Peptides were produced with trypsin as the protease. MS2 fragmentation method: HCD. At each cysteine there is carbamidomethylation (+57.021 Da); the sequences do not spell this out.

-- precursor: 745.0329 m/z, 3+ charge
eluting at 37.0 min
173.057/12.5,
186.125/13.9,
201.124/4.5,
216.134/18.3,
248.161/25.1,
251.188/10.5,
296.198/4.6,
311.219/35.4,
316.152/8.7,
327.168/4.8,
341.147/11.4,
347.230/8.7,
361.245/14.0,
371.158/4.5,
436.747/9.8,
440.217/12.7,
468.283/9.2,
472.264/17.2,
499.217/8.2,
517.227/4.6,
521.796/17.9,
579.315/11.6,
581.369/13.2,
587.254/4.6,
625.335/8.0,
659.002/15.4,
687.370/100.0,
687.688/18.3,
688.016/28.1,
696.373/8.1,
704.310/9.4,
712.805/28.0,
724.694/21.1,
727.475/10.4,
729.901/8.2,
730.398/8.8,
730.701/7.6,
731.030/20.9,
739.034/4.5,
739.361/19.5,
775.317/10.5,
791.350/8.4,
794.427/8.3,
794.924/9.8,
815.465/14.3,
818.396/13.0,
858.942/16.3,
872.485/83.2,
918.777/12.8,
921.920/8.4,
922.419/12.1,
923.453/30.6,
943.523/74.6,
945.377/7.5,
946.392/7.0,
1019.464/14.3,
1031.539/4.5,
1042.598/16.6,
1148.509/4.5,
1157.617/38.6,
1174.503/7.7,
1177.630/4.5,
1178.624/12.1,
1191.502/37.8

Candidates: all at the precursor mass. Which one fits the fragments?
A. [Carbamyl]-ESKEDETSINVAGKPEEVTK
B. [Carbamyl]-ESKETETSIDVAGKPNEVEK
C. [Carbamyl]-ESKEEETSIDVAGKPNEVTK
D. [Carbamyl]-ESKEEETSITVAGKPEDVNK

C. The matched b and y ions number 6 for A, 4 for B, 20 for C and 9 for D.

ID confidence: secure, 99%
Fragment ions: 687.370 [y6] | 872.485 [y8] | 943.523 [y9] | 1157.617 [y11] | 1191.502 [b10] | 923.453 [y17^2] | 688.016 [y19^3 iso1] | 248.161 [y2] | 739.361 [precursor-17^3] | 216.134 [int. SK] | 687.688 [y19^3] | 521.796 [y10^2] | 472.264 [y9^2] | 1042.598 [y10] | 858.942 [y16^2] | 815.465 [y7] | 186.125 [int. GK] | 440.217 [int. PNEV] | 173.057 [b1] | 579.315 [y11^2] | 341.147 [int. PNE] | 775.317 [b6] | 436.747 [y8^2] | 794.924 [y15^2 iso1] | 730.398 [y14^2 iso1] | 316.152 [int. SID] | 347.230 [y3] | 794.427 [y15^2] | 499.217 [b4-18] | 729.901 [y14^2] | 945.377 [b8-18] | 517.227 [b4] | 587.254 [b10-18^2] | 371.158 [b3-17] | 739.034 [precursor-18^3] | 201.124 [int. SI]